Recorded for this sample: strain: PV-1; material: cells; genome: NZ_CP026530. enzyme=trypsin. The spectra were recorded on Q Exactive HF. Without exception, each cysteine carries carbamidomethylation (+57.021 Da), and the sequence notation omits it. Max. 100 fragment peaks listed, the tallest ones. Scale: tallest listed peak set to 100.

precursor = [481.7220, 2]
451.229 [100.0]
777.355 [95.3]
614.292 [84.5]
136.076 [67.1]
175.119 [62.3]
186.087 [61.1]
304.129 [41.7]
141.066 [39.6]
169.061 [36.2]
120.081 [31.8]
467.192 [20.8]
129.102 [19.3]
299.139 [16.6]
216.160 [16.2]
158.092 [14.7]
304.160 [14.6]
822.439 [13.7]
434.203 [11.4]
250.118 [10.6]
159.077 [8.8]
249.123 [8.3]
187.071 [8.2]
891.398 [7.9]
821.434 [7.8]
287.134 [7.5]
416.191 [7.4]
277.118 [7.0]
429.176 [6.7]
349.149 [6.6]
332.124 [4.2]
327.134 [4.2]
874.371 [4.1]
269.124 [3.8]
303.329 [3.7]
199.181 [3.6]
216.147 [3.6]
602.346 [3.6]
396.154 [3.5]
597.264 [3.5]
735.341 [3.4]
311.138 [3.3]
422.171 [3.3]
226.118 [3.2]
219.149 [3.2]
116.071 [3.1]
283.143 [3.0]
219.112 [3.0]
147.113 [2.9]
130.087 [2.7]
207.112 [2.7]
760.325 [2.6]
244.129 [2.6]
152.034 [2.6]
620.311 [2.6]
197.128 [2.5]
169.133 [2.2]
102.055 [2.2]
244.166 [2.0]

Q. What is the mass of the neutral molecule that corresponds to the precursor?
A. From (m/z − 1.00728) × 2 we get 961.429 Da.

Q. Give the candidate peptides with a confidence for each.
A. ANYYFER [very strong, 99%]

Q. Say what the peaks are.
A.
175.12: y1 +R
304.16: y2 +E
451.23: y3 +F
614.29: y4 +Y
777.36: y5 +Y
891.40: y6 +N
186.09: b2 +AN
349.15: b3 +Y
287.13: y2-17
434.20: y3-17
597.26: y4-17
299.14: y4-17(2+)
760.33: y5-17
874.37: y6-17
169.06: b2-17
332.12: b3-17
158.09: a2
249.12: internal FE-28
277.12: internal FE
283.14: internal YF-28
311.14: internal YF
327.13: internal YY
102.06: imm(E)
120.08: imm(F)
136.08: imm(Y)